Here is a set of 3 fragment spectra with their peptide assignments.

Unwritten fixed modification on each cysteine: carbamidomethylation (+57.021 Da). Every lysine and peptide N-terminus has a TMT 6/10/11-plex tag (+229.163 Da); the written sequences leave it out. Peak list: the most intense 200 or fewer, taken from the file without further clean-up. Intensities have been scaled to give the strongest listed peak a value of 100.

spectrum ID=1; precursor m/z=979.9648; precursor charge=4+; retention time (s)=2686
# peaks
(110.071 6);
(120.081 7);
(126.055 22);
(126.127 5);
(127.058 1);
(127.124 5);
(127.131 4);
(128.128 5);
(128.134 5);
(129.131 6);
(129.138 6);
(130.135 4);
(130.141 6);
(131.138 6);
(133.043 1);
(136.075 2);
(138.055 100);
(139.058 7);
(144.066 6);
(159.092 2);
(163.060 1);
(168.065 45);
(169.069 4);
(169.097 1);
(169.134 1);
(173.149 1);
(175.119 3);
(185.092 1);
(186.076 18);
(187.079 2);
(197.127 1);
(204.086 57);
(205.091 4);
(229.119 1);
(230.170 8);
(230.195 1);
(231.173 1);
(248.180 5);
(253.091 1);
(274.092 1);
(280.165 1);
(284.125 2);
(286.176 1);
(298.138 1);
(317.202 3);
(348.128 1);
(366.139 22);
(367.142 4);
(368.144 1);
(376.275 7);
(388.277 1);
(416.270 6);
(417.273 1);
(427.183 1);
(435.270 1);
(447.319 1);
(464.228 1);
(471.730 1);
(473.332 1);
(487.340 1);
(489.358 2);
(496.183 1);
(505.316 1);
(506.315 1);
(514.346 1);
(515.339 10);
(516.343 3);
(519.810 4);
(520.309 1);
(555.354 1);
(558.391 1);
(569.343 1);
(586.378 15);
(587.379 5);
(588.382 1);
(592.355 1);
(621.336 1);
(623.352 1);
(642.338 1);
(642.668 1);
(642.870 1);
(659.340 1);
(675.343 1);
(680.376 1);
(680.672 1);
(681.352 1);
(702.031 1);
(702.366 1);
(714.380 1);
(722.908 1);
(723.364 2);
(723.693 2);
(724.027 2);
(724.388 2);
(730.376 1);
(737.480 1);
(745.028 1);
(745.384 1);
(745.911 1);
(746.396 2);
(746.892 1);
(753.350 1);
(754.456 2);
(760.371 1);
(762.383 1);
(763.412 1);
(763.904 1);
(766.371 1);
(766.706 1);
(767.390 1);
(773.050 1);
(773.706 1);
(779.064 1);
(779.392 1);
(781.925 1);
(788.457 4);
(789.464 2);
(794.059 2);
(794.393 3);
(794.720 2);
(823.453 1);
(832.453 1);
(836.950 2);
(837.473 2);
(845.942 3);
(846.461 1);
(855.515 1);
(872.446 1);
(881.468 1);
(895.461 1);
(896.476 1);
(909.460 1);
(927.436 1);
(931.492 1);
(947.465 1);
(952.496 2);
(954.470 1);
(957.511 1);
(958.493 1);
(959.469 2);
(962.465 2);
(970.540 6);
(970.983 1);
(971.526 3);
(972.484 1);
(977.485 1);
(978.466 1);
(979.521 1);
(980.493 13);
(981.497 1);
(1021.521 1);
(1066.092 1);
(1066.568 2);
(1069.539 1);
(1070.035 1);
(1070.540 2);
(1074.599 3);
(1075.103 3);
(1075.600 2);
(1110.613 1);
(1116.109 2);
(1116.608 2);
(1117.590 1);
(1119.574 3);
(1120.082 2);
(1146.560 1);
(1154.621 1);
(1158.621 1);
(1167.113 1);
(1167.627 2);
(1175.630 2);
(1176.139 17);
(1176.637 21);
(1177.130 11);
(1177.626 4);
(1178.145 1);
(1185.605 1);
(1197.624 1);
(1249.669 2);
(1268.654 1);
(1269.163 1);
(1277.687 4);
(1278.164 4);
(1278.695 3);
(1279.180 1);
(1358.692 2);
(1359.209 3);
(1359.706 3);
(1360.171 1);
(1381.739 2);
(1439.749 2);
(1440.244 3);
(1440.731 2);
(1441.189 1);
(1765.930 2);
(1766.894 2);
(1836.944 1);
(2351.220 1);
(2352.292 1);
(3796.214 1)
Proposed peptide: SVVAPATDGGLNLTSTFLR, glycosylated (about 1769 Da of glycan, composition uncertain) (confidence 0.90)
Fragment assignments:
138.055 → HexNAc fragment oxonium
204.086 → HexNAc oxonium
168.065 → HexNAc-2H2O oxonium
366.139 → HexHexNAc oxonium
1176.637 → Y1^2 iso1
186.076 → HexNAc-H2O oxonium
1176.139 → Y1^2
586.378 → b4
1177.130 → Y1^2 iso2
515.339 → b3
230.170 → cleaved tag
139.058 → HexNAc fragment oxonium iso1
120.081 → imm. F
131.138 → reporter ion
129.131 → reporter ion
144.066 → HexNAc fragment oxonium
416.270 → b2
970.540 → b8
130.141 → reporter ion
129.138 → reporter ion
126.127 → reporter ion
128.134 → reporter ion
128.128 → reporter ion
127.124 → reporter ion
587.379 → b4 iso1
1277.687 → Y2^2
127.131 → reporter ion
1177.626 → Y1^2 iso3
205.091 → HexNAc oxonium iso1
367.142 → HexHexNAc oxonium iso1
130.135 → reporter ion
169.069 → HexNAc-2H2O oxonium iso1
1074.599 → Y0^2
516.343 → b3 iso1
1075.103 → Y0^2 iso1
317.202 → b1
175.119 → y1
1358.692 → Y3^2
1075.600 → Y0^2 iso2
1066.568 → b10-H2O
754.456 → b6
837.473 → y7
187.079 → HexNAc-H2O oxonium iso1
388.277 → a2
855.515 → b7
487.340 → a3
169.097 → int AP
623.352 → y5
435.270 → y3
231.173 → cleaved tag iso1
417.273 → b2 iso1
588.382 → b4 iso2
368.144 → HexHexNAc oxonium iso2

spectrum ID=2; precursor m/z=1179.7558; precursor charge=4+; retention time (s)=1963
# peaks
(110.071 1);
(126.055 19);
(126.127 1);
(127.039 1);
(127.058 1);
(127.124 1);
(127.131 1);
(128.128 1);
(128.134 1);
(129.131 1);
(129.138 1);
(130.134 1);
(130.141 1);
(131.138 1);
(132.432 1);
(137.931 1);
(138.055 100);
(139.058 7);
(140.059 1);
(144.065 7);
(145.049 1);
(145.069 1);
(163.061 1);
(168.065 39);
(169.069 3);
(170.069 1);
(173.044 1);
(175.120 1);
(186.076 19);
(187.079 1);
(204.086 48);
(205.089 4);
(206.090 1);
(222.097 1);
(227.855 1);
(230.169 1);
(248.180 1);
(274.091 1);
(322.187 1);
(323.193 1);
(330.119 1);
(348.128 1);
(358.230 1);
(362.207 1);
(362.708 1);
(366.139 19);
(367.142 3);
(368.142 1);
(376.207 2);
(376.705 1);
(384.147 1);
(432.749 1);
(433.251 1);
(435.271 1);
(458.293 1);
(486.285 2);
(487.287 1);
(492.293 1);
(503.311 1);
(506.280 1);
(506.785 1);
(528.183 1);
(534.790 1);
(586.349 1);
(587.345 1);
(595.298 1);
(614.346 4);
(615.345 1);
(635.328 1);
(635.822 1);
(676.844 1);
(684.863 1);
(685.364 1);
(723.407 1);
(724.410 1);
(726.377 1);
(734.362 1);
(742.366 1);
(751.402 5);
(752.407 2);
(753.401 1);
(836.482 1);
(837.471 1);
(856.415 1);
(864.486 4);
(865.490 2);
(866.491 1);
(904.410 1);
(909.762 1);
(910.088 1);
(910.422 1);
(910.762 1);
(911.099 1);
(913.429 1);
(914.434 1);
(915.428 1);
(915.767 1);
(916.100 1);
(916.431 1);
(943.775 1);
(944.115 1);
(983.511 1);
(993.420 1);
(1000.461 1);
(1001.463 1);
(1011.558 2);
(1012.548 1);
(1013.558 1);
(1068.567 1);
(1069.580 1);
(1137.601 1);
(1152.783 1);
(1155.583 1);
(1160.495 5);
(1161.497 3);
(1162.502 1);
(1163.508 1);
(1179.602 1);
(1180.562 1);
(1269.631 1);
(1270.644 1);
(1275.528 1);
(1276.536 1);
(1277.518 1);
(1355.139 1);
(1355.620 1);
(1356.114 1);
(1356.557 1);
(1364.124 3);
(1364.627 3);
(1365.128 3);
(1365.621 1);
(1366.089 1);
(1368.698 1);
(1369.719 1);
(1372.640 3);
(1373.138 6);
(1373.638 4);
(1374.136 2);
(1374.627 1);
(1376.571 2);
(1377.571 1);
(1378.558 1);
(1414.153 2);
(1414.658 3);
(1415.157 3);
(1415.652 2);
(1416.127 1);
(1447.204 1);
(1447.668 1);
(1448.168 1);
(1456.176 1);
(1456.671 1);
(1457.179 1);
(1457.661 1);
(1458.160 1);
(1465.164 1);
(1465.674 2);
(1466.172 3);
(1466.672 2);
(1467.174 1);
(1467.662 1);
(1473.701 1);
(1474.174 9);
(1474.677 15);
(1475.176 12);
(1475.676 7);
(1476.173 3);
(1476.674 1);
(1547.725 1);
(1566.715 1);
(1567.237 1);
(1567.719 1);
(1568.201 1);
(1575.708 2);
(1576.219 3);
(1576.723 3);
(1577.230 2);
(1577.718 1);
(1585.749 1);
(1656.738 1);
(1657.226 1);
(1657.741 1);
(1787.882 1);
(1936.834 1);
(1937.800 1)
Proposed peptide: QQQHLFGSNVTDCSGNFCLFR, glycosylated (about 1972 Da of glycan, composition uncertain) (confidence 0.90)
Fragment assignments:
138.055 → HexNAc fragment oxonium
204.086 → HexNAc oxonium
168.065 → HexNAc-2H2O oxonium
366.139 → HexHexNAc oxonium
186.076 → HexNAc-H2O oxonium
1474.677 → Y1^2 iso1
1475.176 → Y1^2 iso2
1474.174 → Y1^2
1475.676 → Y1^2 iso3
139.058 → HexNAc fragment oxonium iso1
144.065 → HexNAc fragment oxonium
1373.138 → Y0^2 iso1
1160.495 → y9
751.402 → b4
1373.638 → Y0^2 iso2
205.089 → HexNAc oxonium iso1
864.486 → b5
614.346 → b3
1576.219 → Y2^2 iso1
1372.640 → Y0^2
1161.497 → y9 iso1
367.142 → HexHexNAc oxonium iso1
169.069 → HexNAc-2H2O oxonium iso1
1576.723 → Y2^2 iso2
1374.136 → Y0^2 iso3
1011.558 → b6
1376.571 → y11
865.490 → b5 iso1
1575.708 → Y2^2
752.407 → b4 iso1
486.285 → b2
376.207 → b4^2
1577.230 → Y2^2 iso3
1377.571 → y11 iso1
1275.528 → y10
175.120 → y1
1162.502 → y9 iso2
358.230 → b1
432.749 → b5^2
230.169 → cleaved tag
187.079 → HexNAc-H2O oxonium iso1
128.134 → reporter ion
131.138 → reporter ion
615.345 → b3 iso1
595.298 → y4
129.138 → reporter ion
1000.461 → y8
127.131 → reporter ion
723.407 → a4
126.127 → reporter ion
1276.536 → y10 iso1
1001.463 → y8 iso1
130.134 → reporter ion
130.141 → reporter ion
128.128 → reporter ion
129.131 → reporter ion
127.124 → reporter ion
724.410 → a4 iso1
433.251 → b5^2 iso1
1163.508 → y9 iso3
866.491 → b5 iso2
145.069 → HexNAc fragment oxonium iso1
487.287 → b2 iso1

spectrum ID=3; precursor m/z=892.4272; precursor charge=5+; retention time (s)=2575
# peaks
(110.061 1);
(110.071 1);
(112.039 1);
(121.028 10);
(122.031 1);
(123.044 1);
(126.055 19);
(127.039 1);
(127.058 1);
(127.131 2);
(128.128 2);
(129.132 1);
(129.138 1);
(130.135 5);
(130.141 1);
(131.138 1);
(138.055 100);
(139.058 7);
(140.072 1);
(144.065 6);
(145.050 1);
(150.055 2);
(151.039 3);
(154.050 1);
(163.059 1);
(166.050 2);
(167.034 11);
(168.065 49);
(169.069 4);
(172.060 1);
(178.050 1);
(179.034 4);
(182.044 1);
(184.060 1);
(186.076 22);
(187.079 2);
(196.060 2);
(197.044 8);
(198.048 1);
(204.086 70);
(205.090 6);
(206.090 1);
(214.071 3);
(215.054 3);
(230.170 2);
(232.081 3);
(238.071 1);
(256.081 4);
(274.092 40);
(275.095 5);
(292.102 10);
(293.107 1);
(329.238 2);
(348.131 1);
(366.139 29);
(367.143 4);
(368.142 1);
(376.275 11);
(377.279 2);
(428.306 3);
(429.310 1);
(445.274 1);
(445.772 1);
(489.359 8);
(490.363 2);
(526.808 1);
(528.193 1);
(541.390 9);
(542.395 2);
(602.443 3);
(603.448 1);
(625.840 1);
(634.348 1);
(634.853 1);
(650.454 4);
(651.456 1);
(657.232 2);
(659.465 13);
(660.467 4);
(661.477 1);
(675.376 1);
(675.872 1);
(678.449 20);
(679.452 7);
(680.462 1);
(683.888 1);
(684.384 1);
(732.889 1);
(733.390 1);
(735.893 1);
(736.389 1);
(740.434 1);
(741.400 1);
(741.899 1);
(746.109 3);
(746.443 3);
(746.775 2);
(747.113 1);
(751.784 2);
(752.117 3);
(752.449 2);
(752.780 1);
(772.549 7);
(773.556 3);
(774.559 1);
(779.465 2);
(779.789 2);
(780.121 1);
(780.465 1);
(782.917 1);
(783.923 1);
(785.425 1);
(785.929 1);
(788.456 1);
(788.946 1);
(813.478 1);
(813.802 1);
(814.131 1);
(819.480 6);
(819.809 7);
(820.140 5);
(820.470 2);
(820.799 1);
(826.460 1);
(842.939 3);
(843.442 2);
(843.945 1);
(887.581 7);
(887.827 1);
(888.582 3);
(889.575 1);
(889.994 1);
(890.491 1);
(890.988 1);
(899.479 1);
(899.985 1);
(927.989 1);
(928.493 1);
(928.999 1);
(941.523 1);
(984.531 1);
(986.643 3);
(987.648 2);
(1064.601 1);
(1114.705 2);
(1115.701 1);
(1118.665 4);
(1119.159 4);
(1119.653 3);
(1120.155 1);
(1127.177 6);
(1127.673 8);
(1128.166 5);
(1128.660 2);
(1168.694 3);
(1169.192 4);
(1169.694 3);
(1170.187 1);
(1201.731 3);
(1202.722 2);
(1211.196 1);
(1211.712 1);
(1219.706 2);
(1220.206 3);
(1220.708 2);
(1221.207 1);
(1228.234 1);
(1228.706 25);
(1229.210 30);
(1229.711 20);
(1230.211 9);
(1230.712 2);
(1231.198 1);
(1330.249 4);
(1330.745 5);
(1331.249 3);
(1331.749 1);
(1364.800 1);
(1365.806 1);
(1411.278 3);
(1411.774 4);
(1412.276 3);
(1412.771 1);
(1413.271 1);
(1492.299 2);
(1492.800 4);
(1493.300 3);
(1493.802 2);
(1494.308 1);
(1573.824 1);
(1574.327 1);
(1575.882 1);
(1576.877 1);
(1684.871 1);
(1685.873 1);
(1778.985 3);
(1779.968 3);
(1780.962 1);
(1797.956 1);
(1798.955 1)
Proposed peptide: VVLHPN[Glycan:HexNAc4Hex5NeuAc2]YSQVDIGLIK (confidence 0.90)
Formula: C183[13C]8H311N29[15N]2O88
Monoisotopic mass: 4457.1023 Da
Intensity explained: 78%
Taxon: Homo sapiens
Fragment assignments:
138.055 → HexNAc fragment oxonium
204.086 → HexNAc oxonium
168.065 → HexNAc-2H2O oxonium
274.092 → NeuAc-H2O oxonium
1229.210 → Y1^2 iso1
366.139 → HexHexNAc oxonium
1228.706 → Y1^2
186.076 → HexNAc-H2O oxonium
1229.711 → Y1^2 iso2
678.449 → b4
659.465 → y4
376.275 → y1
292.102 → NeuAc oxonium
1230.211 → Y1^2 iso3
541.390 → b3
489.359 → y2
1127.673 → Y0^2 iso1
772.549 → y5
887.581 → y6
679.452 → b4 iso1
819.809 → Y1^3 iso1
139.058 → HexNAc fragment oxonium iso1
1127.177 → Y0^2
205.090 → HexNAc oxonium iso1
819.480 → Y1^3
144.065 → HexNAc fragment oxonium
820.140 → Y1^3 iso2
275.095 → NeuAc-H2O oxonium iso1
1128.166 → Y0^2 iso2
130.135 → reporter ion
1330.745 → Y2^2 iso1
1411.774 → Y3^2 iso1
169.069 → HexNAc-2H2O oxonium iso1
367.143 → HexHexNAc oxonium iso1
660.467 → y4 iso1
1330.249 → Y2^2
650.454 → a4
1492.800 → Y4^2 iso1
1331.249 → Y2^2 iso2
888.582 → y6 iso1
1412.276 → Y3^2 iso2
1201.731 → y9
1493.300 → Y4^2 iso2
986.643 → y7
428.306 → b2
773.556 → y5 iso1
752.117 → Y0^3 iso1
602.443 → y3
1411.278 → Y3^2
230.170 → cleaved tag
1492.299 → Y4^2
542.395 → b3 iso1
820.470 → Y1^3 iso3
751.784 → Y0^3
657.232 → HexHexNAcNeuAc oxonium
1128.660 → Y0^2 iso3
187.079 → HexNAc-H2O oxonium iso1
987.648 → y7 iso1
752.449 → Y0^3 iso2
377.279 → y1 iso1
490.363 → y2 iso1
1493.802 → Y4^2 iso3
329.238 → b1
1114.705 → y8
127.131 → reporter ion
128.128 → reporter ion
1412.771 → Y3^2 iso3
741.400 → b11^2
130.141 → reporter ion
1575.882 → y12
1331.749 → Y2^2 iso3
293.107 → NeuAc oxonium iso1
528.193 → Hex2HexNAc oxonium
732.889 → b11-NH3^2
651.456 → a4 iso1
741.899 → b11^2 iso1
1364.800 → y10
131.138 → reporter ion
1576.877 → y12 iso1
733.390 → b11-NH3^2 iso1
752.780 → Y0^3 iso3
603.448 → y3 iso1
206.090 → HexNAc oxonium iso2
129.138 → reporter ion
1115.701 → y8 iso1
129.132 → reporter ion
774.559 → y5 iso2
1365.806 → y10 iso1
429.310 → b2 iso1

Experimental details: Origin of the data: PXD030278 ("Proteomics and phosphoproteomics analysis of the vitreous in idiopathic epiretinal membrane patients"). Taxonomy: Homo sapiens. Conditions of this sample: material: vitreous humor. The sample was digested using trypsin. For these measurements the instrument was Orbitrap Exploris 480 and fragmentation was done by HCD.